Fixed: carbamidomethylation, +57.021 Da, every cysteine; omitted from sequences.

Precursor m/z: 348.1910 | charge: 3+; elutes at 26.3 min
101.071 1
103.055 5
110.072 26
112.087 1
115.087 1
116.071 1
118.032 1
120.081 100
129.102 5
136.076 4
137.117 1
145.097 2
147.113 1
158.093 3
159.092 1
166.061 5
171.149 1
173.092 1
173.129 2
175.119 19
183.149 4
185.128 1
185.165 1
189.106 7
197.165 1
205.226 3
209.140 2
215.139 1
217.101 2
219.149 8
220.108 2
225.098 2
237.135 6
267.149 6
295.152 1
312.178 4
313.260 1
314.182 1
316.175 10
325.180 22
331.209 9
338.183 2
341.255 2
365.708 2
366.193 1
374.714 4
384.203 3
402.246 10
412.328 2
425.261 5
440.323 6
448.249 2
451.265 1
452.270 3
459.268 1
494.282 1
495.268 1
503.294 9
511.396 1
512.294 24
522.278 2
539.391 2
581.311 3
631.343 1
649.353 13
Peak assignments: imm. H = 110.07, imm. R-NH3 = 112.09, imm. F = 120.08, y1-NH3 = 158.09, y1 = 175.12, internal VH-CO = 209.14, internal HS = 225.10, internal VH = 237.14, a2 = 267.15, y2-NH3 = 295.15, y2 = 312.18, y5-H2O 2+ = 316.18, y5 2+ = 325.18, internal HSL = 338.18, y6-H2O 2+ = 365.71, y6 2+ = 374.71, internal FVH = 384.20, y3 = 425.26, y7 2+ = 448.25, y4-H2O = 494.28, y4-NH3 = 495.27, y4 = 512.29, y5-H2O = 631.34, y5 = 649.35
Proposed sequence: FFVHSLHR
Conf.: 99%
PTMs: none
Chemical formula: C50H71N15O10
Calculated mass: 1041.5508 Da
Precursor error: +0.3 ppm
Bonds covered: 7 of 7
Protein: Pseudouridylate synthase RPUSD4, mitochondrial (RPUSD4, Q96CM3)
Taxon: Homo sapiens
Residues whose order the peaks leave open: none

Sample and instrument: Sample organism: Homo sapiens. Recorded for this sample: strain: HEK293; material: cells; method: SILAC labelling; fraction: 14. Proteins were proteolysed with trypsin. The technique used to fragment the peptides was HCD.